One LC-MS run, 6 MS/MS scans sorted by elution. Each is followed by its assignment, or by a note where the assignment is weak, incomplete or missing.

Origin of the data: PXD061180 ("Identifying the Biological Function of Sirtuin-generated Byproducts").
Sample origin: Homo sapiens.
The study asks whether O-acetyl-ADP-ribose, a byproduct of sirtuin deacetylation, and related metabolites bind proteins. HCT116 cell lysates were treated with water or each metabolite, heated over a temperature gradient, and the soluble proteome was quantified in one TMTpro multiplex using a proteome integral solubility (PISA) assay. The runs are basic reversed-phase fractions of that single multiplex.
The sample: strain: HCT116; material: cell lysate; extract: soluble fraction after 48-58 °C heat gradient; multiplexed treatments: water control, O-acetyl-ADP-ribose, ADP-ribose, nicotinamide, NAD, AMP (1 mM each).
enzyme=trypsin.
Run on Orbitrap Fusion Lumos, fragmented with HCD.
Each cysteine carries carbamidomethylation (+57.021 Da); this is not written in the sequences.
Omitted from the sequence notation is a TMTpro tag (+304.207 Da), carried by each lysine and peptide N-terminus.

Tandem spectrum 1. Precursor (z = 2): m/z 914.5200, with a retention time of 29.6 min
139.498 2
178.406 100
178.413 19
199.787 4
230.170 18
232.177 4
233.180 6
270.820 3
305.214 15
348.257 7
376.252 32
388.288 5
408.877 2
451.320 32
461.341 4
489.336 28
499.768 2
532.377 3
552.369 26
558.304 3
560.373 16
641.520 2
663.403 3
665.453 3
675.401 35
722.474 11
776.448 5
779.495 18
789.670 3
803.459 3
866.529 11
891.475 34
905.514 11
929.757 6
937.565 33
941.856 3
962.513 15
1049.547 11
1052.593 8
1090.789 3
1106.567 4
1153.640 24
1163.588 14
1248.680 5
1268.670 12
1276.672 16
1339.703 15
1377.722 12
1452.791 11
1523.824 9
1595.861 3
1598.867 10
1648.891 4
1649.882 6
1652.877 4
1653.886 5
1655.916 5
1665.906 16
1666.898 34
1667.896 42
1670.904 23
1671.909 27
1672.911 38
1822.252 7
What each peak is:
- y1 +K, 451.320
- y2 +T, 552.369
- y3 +L, 665.453
- y4 +G, 722.474
- y5 +G, 779.495
- y6 +S, 866.529
- y7 +A, 937.565
- y8 +D, 1052.593
- y9 +T, 1153.640
- y10 +D, 1268.670
- y11 +A, 1339.703
- y12 +L, 1452.791
- b1 +A, 376.252
- b2 +L, 489.336
- b3 +A, 560.373
- b4 +D, 675.401
- b5 +T, 776.448
- b6 +D, 891.475
- b7 +A, 962.513
- b8 +S, 1049.547
- b9 +G, 1106.567
- b10 +G, 1163.588
- b11 +L, 1276.672
- b12 +T, 1377.722
- a1, 348.257
- a2, 461.341
- a3, 532.377
- a11, 1248.680
- precursor-H2O++, 905.514
- intact tag, 305.214
Sequence: ALADTDASGGLTK, probability 99%
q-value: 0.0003
Taxon: Homo sapiens
Order taken from the database: none

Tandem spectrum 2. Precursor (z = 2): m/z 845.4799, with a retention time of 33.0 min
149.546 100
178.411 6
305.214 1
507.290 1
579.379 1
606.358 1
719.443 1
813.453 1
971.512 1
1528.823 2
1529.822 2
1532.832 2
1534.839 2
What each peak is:
- y2 +QK, 579.379
- y5 +YND, 971.512
- b1 +W(+15.99), 507.290
- b2 +V, 606.358
- b3 +I, 719.443
- intact tag, 305.214
Sequence: W(+15.99)VIYNDQK, probability 40%

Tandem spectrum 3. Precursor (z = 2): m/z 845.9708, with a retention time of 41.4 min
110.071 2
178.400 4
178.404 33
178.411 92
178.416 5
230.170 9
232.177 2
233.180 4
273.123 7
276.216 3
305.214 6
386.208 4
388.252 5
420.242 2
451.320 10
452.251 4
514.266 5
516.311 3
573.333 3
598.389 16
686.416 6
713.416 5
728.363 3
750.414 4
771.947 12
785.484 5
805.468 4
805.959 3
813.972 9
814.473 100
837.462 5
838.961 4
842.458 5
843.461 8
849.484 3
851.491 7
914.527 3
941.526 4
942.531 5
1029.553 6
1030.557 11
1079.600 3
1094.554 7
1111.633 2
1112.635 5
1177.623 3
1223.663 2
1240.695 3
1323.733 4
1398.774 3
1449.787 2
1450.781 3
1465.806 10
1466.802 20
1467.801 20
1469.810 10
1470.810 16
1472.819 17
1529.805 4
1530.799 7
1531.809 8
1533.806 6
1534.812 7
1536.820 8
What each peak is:
- y1 +K, 451.320
- y2 +F, 598.389
- y3 +D, 713.416
- y4 +E, 842.458
- y5 +V, 941.526
- y7 +GL, 1111.633
- b1 +M(+15.99), 452.251
- b4 +QGL, 750.414
- b5 +V, 849.484
- b2-CH4SO, 516.311
- b3-CH4SO, 573.333
- b4-CH4SO, 686.416
- b5-CH4SO, 785.484
- b6-CH4SO, 914.527
- b7-CH4SO, 1029.553
- precursor-CH4SO++, 813.972
- precursor-NH3++, 837.462
- intact tag, 305.214
- y5 iso1, 942.531
Sequence: M(+15.99)QGLVEDFK, probability 90%
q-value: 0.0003
Taxon: Homo sapiens
Order taken from the database: G3-L4

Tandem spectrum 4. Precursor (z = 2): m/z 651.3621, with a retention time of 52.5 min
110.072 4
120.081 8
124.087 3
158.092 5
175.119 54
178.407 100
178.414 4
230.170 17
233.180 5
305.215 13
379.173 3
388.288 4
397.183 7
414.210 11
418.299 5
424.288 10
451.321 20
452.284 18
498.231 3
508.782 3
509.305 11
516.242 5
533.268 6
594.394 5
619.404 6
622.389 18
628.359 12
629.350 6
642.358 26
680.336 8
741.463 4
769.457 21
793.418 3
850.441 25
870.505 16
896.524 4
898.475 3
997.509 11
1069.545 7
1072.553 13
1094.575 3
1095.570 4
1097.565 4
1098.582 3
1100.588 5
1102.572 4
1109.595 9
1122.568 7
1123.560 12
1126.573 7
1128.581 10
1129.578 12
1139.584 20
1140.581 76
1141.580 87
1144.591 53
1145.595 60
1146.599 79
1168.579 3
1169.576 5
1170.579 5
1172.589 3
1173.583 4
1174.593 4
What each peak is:
- y1 +R, 175.119
- y5, 533.268
- y6 +F, 680.336
- y7 +L, 793.418
- y8 +G, 850.441
- b1 +F, 452.284
- b2 +G, 509.305
- b3 +L, 622.389
- b4 +F, 769.457
- b5 +T, 870.505
- y1-NH3, 158.092
- y4-H2O, 414.210
- y5-NH3, 516.242
- b8-H2O, 1109.595
- a1, 424.288
- a3, 594.394
- a4, 741.463
- precursor-H2O++, 642.358
- imm F, 120.081
- intact tag, 305.215
Sequence: FGLFTP(+15.99)GSR, probability 70%

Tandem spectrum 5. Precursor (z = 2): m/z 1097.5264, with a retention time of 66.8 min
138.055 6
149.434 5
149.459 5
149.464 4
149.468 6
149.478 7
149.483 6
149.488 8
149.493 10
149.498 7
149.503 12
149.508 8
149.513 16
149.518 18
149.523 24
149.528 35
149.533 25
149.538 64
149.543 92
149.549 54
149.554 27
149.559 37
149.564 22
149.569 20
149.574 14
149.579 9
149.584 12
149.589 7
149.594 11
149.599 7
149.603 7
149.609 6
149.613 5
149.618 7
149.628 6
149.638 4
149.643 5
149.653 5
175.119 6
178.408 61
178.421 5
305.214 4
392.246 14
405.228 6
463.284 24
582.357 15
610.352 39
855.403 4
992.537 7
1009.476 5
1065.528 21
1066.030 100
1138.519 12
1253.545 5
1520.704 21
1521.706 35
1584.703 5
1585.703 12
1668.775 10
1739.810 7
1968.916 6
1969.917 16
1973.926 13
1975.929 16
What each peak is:
- y1 +R, 175.119
- y3 +VM, 405.228
- y7, 855.403
- y14, 1584.703
- b1 +S, 392.246
- b2 +A, 463.284
- b3 +F, 610.352
- b7, 992.537
- y9-CH4SO, 1009.476
- y10-CH4SO, 1138.519
- y11-CH4SO, 1253.545
- y14-CH4SO, 1520.704
- a3, 582.357
- precursor-CH4SO++, 1065.528
- intact tag, 305.214
- y14-CH4SO iso1, 1521.706
Sequence: SAFPGIDEAM(+15.99)SYAEVMR, probability 75%

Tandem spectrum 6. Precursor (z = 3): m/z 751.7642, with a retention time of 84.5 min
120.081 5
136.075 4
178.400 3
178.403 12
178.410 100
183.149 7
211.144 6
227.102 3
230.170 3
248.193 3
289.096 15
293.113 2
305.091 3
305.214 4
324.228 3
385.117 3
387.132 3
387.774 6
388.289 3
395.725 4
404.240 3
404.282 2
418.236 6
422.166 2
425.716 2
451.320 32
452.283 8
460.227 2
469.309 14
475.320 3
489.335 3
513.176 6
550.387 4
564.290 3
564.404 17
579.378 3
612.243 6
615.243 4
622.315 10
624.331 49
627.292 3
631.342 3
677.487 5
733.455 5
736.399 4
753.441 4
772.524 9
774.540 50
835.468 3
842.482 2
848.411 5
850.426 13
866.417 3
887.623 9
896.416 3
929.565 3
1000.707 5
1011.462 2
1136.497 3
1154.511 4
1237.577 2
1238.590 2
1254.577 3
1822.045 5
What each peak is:
- y1 +K, 451.320
- y2 +L, 564.404
- y3 +L, 677.487
- y4 +P, 774.540
- y4++, 387.774
- y5 +L, 887.623
- y6 +I, 1000.707
- y7++ +V, 550.387
- b1 +F, 452.283
- b3 +GD, 624.331
- b5 +P(+15.99)E, 866.417
- b7 +CQ, 1154.511
- b5-H2O, 848.411
- b7-H2O, 1136.497
- internal-ILP, 324.228
- imm F, 120.081
- intact tag, 305.214
Sequence: FGDP(+15.99)ECQVILPLLK, probability 60%